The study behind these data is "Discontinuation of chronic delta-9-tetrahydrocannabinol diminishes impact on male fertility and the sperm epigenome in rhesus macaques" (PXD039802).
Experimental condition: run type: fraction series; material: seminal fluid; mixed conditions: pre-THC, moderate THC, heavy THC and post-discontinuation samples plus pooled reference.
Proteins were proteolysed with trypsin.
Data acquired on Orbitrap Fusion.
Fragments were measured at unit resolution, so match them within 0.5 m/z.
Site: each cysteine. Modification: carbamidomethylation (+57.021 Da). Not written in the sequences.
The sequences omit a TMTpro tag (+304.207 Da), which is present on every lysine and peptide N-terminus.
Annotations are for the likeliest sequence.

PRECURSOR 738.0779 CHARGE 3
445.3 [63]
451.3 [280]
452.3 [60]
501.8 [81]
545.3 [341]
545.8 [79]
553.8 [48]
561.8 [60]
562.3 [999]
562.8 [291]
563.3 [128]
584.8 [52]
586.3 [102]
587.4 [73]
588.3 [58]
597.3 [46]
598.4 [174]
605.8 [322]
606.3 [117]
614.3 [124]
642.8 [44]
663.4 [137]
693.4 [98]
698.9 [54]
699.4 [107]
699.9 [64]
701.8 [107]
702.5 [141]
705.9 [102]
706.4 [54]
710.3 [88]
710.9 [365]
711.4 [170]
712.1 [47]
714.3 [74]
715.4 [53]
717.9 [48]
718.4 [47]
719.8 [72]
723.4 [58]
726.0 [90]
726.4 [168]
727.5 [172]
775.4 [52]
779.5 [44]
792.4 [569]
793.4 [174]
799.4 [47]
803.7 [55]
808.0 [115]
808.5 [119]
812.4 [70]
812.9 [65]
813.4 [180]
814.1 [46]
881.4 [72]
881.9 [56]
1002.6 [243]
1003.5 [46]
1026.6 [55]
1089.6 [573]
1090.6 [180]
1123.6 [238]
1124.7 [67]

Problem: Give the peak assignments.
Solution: y1 +K 451.3, y2 +F 598.4, y3 +E 727.5, y6 +GNQ 1026.6, y7 +P 1123.6, y7^2 562.3, y8^2 +S 605.8, y10^2 +PL 710.9, b4 663.4, b5 +E 792.4, b7 +PL 1002.6, b7^2 501.8, b8 +S 1089.6, b8^2 545.3, b13^2 808.0, y10-H2O^2 701.8, y1 iso1 452.3, b5 iso1 793.4, b7 iso1 1003.5, b8 iso1 1090.6, y7 iso1 1124.7

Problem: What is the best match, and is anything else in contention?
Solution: ASSIEPLSPGNQEFK, confident

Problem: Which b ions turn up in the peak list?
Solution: b4, b5, b7, b8 and b13.

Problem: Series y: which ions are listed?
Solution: y1, y2, y3, y6, y7, y8 and y10.

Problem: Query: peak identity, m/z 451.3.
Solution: Ion y1 is the peak at m/z 451.3: the last residue (K), charge 1+.

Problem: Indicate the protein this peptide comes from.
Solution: Pantetheinase (EGK_15340, G7MQC4), residues 320 to 334 (other genes whose proteins hold it: 1).